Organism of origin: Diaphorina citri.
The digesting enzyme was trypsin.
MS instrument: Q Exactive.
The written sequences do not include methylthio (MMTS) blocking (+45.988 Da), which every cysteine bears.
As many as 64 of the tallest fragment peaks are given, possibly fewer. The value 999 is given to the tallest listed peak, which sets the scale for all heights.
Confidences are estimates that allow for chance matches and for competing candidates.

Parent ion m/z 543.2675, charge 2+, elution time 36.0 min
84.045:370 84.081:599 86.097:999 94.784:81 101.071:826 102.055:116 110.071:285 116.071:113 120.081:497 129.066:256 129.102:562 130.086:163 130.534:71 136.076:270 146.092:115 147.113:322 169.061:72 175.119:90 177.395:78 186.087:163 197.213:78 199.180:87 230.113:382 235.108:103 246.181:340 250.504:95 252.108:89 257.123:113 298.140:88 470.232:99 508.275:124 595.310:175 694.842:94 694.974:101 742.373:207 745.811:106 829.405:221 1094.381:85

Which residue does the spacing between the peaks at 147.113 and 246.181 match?
The peaks are 99.068 apart, matching valine (V) with residue mass 99.068.

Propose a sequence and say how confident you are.
AGQSFSFDVK
Assignment confidence: 0.99

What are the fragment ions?
a2 101.071, immonium K-NH3 84.081, y1-H2O 129.102, immonium F 120.081, immonium Q-NH3 84.045, y2 246.181, y1 147.113, b2 129.066, y7 829.405, y6 742.373, y5 595.310, y1-NH3 130.086, y4 508.275, b3 257.123, y8-H2O++ 470.232

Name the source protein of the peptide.
LOW QUALITY PROTEIN: twitchin-like (LOC103512392, A0A3Q0IZK0), residues 5805 to 5814.

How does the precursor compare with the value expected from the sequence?
m/z (calc) = 543.2667; error = +1.4 ppm.

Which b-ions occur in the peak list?
b2 and b3.